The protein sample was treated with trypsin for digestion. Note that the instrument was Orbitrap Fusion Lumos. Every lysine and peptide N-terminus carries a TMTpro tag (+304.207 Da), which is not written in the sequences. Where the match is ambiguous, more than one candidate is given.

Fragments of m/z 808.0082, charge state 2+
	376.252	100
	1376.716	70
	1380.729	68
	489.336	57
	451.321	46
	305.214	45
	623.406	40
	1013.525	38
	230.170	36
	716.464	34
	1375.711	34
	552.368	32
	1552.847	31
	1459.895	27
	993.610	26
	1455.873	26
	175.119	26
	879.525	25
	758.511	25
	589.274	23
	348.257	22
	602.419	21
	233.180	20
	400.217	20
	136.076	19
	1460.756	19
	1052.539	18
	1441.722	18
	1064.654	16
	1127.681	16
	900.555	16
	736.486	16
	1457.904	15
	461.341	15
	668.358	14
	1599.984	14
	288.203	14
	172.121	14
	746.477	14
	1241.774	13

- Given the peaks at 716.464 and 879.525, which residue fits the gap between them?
  The residue mass of tyrosine (Y) is 163.063, which matches the gap of 163.061.

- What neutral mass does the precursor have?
  With 1.00728 as the proton mass, (m/z − 1.00728) × 2 = 1614.002 Da.

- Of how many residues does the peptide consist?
  The peptide has 9 residues.

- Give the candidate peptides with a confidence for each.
  AILNYIATK, very high, 99%

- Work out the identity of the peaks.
  - b1, 376.252
- b2, 489.336
- y1, 451.321
- whole tag, 305.214
- y3, 623.406
- b4, 716.464
- y2, 552.368
- b5, 879.525
- a1, 348.257
- b3, 602.419
- imm. Y, 136.076
- y4, 736.486
- a2, 461.341

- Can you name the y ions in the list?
  y1, y2, y3 and y4.

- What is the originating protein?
  Glutathione S-transferase A1 (Gsta1, P13745), residues 70 to 78; the same sequence is also encoded elsewhere (other genes: 4).

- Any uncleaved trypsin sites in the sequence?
  Count: 0.

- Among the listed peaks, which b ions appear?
  b1, b2, b3, b4 and b5.